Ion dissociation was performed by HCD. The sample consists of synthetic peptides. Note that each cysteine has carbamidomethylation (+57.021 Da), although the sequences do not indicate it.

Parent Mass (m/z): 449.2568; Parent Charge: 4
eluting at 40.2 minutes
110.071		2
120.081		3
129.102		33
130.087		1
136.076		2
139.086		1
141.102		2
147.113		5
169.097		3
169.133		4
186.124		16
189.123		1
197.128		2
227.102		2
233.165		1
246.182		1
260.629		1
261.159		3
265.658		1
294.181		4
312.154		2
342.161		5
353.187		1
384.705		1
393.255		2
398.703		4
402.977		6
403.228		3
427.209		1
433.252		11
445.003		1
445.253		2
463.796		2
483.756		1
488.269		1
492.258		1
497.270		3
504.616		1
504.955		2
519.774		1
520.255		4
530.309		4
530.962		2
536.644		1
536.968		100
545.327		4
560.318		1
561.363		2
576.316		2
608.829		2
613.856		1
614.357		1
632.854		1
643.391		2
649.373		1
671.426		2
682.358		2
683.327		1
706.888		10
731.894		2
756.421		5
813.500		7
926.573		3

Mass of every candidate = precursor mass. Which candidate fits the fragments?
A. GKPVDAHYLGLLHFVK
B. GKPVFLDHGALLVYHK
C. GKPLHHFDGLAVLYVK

The peptide is GKPVDAHYLGLLHFVK (A). Count the b and y ions that match: 24 for A, 6 for B and 6 for C.

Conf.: very strong
Matched peaks:
| m/z | ion |
|---|---|
| 110.071 | immonium H |
| 120.081 | immonium F |
| 129.102 | y1-H2O |
| 130.087 | y1-NH3 |
| 136.076 | immonium Y |
| 147.113 | y1 |
| 169.097 | b2-NH3 |
| 186.124 | b2 |
| 197.128 | y3(2+) |
| 246.182 | y2 |
| 265.658 | y4(2+) |
| 312.154 | internal-PVD |
| 353.187 | b7(2+) |
| 393.255 | y3 |
| 402.977 | y14(4+) |
| 403.228 | y14(4+) M+1 |
| 433.252 | y11(3+) |
| 445.003 | precursor-NH3(4+) |
| 445.253 | precursor-NH3(4+) M+1 |
| 463.796 | y8(2+) |
| 497.270 | b5 |
| 504.616 | y13(3+) |
| 504.955 | y13(3+) M+1 |
| 519.774 | b10(2+) |
| 520.255 | internal-PVDAH |
| 530.309 | y4 |
| 536.968 | y14(3+) |
| 545.327 | y9(2+) |
| 576.316 | b11(2+) |
| 613.856 | y10(2+) |
| 614.357 | y10(2+) M+1 |
| 632.854 | b12(2+) |
| 643.391 | y5 |
| 649.373 | y11(2+) |
| 706.888 | y12(2+) |
| 756.421 | y13(2+) |
| 813.500 | y7 |
| 926.573 | y8 |